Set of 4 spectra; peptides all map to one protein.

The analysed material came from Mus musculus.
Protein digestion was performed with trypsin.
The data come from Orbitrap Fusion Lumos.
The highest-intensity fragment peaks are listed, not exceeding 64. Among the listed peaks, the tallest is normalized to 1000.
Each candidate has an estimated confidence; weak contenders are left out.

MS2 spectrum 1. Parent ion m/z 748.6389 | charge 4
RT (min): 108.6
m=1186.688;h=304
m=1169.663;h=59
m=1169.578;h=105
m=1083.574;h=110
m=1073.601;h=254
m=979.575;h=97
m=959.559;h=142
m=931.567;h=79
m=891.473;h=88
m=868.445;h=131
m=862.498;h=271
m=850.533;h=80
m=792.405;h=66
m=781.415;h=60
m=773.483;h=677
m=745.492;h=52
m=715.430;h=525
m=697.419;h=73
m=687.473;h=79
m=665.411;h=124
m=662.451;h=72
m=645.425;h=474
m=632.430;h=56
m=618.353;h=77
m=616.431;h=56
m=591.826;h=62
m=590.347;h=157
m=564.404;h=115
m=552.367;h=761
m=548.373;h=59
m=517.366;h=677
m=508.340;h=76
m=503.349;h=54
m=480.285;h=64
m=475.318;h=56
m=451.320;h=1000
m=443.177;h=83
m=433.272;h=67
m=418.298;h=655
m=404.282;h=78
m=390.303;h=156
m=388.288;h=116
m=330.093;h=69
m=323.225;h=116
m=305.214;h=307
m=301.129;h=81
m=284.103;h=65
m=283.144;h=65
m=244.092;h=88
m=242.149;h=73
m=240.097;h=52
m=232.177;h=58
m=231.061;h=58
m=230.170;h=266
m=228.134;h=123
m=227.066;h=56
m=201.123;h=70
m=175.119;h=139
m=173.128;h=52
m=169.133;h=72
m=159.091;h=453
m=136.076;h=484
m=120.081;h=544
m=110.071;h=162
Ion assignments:
- 451.320: y(1)
- 552.367: y(2)
- 715.430: y(3)
- 862.498: y(4)
- 418.298: b(1)
- 517.366: b(2)
- 645.425: b(3)
- 773.483: b(4)
- 959.559: b(5)
- 1073.601: b(6)
- 1186.688: b(7)
- 697.419: y(3)-H2O
- 1169.663: b(7)-NH3
- 390.303: a(1)
- 745.492: a(4)
- 931.567: a(5)
- 228.134: int(VQ)
- 231.061: int(DD)
- 242.149: int(LQ)
- 244.092: int(QD)
- 301.129: int(WN)
- 120.081: imm F
- 136.076: imm Y
- 159.091: imm W
- 305.214: intact tag
Sequence: [TMTpro]-LVQQWNLQDNDDDQLFYTK[TMTpro], very strong, 99%

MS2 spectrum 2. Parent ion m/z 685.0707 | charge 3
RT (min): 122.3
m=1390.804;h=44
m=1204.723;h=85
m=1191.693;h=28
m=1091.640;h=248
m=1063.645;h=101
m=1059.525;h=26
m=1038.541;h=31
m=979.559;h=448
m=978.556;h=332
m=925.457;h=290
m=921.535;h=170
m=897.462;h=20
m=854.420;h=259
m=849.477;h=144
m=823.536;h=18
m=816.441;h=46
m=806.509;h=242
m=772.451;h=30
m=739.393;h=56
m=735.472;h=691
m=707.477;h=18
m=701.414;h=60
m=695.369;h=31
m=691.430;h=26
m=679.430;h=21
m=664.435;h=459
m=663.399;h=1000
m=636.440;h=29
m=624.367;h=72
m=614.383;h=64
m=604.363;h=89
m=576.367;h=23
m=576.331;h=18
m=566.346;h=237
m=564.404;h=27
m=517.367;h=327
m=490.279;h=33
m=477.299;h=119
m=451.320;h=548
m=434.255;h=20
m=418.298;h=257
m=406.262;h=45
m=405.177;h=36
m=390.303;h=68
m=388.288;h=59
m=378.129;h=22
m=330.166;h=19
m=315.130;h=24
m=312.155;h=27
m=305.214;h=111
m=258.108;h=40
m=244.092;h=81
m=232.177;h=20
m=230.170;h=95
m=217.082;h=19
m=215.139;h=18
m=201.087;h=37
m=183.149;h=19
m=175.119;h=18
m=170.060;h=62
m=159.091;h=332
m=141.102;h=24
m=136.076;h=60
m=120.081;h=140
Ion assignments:
- 451.320: y(1)
- 566.346: y(2)
- 663.399: y(3)
- 849.477: y(4)
- 418.298: b(1)
- 517.367: b(2)
- 664.435: b(3)
- 735.472: b(4)
- 806.509: b(5)
- 921.535: b(6)
- 978.556: b(7)
- 1091.640: b(8)
- 1204.723: b(9)
- 1390.804: b(10)
- 390.303: a(1)
- 636.440: a(3)
- 707.477: a(4)
- 1063.645: a(8)
- 244.092: int(ADG)
- 258.108: int(AAD)
- 315.130: int(AADG)
- 405.177: int(FAAD)
- 120.081: imm F
- 159.091: imm W
- 305.214: intact tag
Sequence: [TMTpro]-IVFAADGLLWPDK[TMTpro], very strong, 99%

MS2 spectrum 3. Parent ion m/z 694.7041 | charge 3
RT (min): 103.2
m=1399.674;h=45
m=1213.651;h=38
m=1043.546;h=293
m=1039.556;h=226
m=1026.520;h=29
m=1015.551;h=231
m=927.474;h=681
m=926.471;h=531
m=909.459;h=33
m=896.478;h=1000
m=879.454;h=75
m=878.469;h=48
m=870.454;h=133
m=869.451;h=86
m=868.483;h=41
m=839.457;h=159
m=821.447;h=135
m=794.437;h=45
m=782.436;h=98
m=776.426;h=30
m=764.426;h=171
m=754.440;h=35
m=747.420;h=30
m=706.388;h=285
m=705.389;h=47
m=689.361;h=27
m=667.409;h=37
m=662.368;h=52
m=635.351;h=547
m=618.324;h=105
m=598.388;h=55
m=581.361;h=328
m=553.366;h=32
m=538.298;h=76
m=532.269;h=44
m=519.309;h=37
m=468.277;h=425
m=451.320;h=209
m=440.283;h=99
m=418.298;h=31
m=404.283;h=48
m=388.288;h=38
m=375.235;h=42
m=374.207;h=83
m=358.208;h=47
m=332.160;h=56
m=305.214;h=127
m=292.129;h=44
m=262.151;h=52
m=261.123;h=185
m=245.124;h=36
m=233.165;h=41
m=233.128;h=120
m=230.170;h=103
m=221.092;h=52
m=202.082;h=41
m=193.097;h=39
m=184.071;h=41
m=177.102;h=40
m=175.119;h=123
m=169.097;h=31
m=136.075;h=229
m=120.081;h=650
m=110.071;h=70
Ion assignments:
- 175.119: y(1)
- 262.151: y(2)
- 375.235: y(3)
- 538.298: y(4)
- 635.351: y(5)
- 706.388: y(6)
- 869.451: y(7)
- 926.471: y(8)
- 1039.556: y(9)
- 468.277: b(1)
- 581.361: b(2)
- 782.436: b(4)
- 839.457: b(5)
- 896.478: b(6)
- 1043.546: b(7)
- 1213.651: b(9)
- 245.124: y(2)-NH3
- 358.208: y(3)-NH3
- 618.324: y(5)-NH3
- 689.361: y(6)-NH3
- 764.426: b(4)-H2O
- 821.447: b(5)-H2O
- 878.469: b(6)-H2O
- 879.454: b(6)-NH3
- 1026.520: b(7)-NH3
- 440.283: a(1)
- 553.366: a(2)
- 667.409: a(3)
- 754.440: a(4)
- 868.483: a(6)
- 1015.551: a(7)
- 169.097: int(AP)
- 184.071: int(NS-H2O)
- 193.097: int(GY-CO)
- 202.082: int(NS)
- 221.092: int(GY)
- 233.128: int(PY-CO)
- 261.123: int(PY)
- 292.129: int(GYA)
- 332.160: int(YAP)
- 374.207: int(PYI)
- 120.081: imm F
- 136.075: imm Y
- 305.214: intact tag
Sequence: [TMTpro]-YLNSGGFIGYAPYISR, very strong, 99%

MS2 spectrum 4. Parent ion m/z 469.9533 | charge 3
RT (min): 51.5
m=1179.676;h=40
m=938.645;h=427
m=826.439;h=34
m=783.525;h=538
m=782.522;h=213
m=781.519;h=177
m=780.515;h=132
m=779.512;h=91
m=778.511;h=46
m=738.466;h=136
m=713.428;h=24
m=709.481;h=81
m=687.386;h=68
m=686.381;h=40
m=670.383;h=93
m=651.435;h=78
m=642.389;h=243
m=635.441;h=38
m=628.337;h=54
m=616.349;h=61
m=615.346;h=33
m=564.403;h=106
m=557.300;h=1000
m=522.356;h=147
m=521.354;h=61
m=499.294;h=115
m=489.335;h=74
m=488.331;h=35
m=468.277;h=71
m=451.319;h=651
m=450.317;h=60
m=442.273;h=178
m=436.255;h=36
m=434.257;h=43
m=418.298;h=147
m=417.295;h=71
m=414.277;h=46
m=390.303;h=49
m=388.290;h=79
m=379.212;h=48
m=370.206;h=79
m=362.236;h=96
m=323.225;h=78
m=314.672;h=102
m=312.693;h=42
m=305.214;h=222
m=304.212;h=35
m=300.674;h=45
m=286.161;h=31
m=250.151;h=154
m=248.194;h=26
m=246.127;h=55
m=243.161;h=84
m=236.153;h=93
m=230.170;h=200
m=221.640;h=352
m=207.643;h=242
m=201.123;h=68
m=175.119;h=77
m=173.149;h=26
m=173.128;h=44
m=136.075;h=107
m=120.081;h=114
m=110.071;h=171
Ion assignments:
- 451.319: y(1)
- 564.403: y(2)
- 651.435: y(3)
- 738.466: y(4)
- 442.273: b(1)
- 221.640: b(1)^2+
- 557.300: b(2)
- 670.383: b(3)
- 379.212: b(4)^2+
- 370.206: b(4)-H2O^2+
- 826.439: b(5)-H2O
- 414.277: a(1)
- 642.389: a(3)
- 110.071: imm H
- 305.214: intact tag
Sequence: [TMTpro]-HDISSIK[TMTpro], very strong, 99%

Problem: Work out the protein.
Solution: Procollagen-lysine,2-oxoglutarate 5-dioxygenase 2 (Plod2, Q9R0B9).

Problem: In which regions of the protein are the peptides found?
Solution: IVFAADGLLWPDK (136-148), YLNSGGFIGYAPYISR (163-178), LVQQWNLQDNDDDQLFYTK (179-197), HDISSIK (352-358).

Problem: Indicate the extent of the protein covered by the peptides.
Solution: covered=55; length=737 residues; coverage=7%